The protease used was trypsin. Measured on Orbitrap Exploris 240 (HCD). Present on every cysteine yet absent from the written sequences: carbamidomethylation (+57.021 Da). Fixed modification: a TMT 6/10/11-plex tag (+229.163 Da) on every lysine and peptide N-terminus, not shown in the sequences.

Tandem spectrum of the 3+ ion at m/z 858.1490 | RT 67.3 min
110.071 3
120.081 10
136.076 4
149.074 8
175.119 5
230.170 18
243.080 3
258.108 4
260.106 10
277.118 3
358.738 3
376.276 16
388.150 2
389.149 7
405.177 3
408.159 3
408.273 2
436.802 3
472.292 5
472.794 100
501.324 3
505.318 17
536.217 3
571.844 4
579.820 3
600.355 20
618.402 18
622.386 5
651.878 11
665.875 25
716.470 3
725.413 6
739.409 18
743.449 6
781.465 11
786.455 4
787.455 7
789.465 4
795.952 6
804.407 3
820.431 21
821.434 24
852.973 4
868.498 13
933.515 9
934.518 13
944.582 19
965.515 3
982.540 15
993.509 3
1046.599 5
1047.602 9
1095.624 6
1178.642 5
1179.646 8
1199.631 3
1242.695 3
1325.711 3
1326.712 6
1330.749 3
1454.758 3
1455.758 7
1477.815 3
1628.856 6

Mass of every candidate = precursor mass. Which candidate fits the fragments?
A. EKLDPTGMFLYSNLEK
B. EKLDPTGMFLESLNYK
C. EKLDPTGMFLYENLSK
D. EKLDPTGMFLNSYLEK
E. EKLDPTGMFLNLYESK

D fits best. In terms of matched b and y ions, the counts are 18 for A, 16 for B, 16 for C, 21 for D and 18 for E.

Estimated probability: 98%
Annotated peaks: 120.081: Imm-F; 136.076: Imm-Y; 230.170: tag ion; 358.738: b2++; 376.276: y1; 472.794: b4++; 505.318: y2; 571.844: b6++; 600.355: b7++; 618.402: y3; 665.875: b8++; 716.470: b2; 739.409: b9++; 781.465: y4; 795.952: b10++; 852.973: b11++; 868.498: y5; 944.582: b4; 965.515: y6-NH3; 982.540: y6; 1095.624: y7; 1242.695: y8; 1330.749: b8; 1477.815: b9; 1628.856: y12